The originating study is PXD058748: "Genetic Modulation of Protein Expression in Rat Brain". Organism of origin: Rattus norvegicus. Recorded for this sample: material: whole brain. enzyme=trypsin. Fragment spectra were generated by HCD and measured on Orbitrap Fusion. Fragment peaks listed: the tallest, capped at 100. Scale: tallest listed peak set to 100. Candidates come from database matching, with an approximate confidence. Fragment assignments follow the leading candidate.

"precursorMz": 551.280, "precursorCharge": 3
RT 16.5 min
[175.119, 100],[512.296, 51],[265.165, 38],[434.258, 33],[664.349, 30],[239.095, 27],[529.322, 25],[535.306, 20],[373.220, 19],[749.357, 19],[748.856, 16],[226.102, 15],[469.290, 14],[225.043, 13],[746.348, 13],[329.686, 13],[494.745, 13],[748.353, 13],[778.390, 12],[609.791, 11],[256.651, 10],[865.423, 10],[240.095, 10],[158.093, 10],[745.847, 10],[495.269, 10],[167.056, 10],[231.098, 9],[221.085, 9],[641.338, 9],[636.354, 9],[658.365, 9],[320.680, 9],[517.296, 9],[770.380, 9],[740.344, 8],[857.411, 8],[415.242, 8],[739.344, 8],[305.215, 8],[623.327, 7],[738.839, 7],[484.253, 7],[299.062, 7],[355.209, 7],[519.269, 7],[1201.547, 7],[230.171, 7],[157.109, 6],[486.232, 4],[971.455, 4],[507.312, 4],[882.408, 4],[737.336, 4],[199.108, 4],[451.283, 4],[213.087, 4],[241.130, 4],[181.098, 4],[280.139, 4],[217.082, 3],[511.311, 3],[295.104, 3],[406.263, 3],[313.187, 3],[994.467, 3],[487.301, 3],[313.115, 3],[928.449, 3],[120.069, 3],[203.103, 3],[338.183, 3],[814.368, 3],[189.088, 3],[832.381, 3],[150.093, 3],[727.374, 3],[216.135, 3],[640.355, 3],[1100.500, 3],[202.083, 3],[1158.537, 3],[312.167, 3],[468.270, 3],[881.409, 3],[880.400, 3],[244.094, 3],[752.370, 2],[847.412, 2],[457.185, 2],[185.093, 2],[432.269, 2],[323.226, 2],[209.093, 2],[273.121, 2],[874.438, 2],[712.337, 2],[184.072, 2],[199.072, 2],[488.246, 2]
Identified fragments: 175.119: y1; 432.269: y3; 529.322: y4; 265.165: y4^2; 658.365: y5; 329.686: y5^2; 874.438: y7; 494.745: y8^2; 609.791: y10^2; 434.258: b1; 535.306: b2; 664.349: b3; 778.390: b4; 865.423: b5; 994.467: b6; 157.109: y1-H2O; 158.093: y1-NH3; 415.242: y3-NH3; 511.311: y4-H2O; 512.296: y4-NH3; 256.651: y4-NH3^2; 640.355: y5-H2O; 641.338: y5-NH3; 320.680: y5-H2O^2; 770.380: y6-NH3; 857.411: y7-NH3; 971.455: y8-NH3; 486.232: y8-NH3^2; 1100.500: y9-NH3; 1201.547: y10-NH3; 517.296: b2-H2O; 847.412: b5-H2O; 406.263: a1; 507.312: a2; 636.354: a3; 181.098: int(PT-H2O); 184.072: int(NS-H2O); 189.088: int(SE-CO); 199.072: int(SE-H2O); 199.108: int(PT); 202.083: int(NS); 203.103: int(TE-CO); 213.087: int(TE-H2O); 217.082: int(SE); 231.098: int(TE); 244.094: int(EN); 355.209: int(PTR); 484.253: int(EPTR); 305.215: cleaved tag
Plausible peptides:
1) [+304.2071]-ETENSEEPTRR | almost certain
Modified residues: a TMTpro tag on the N-terminus
Formula: C60[13C]7H111N19[15N]2O27
Matched intensity: 62%
Cleavages seen: 9 of 10
Order not fixed by the main ion series: T9-R10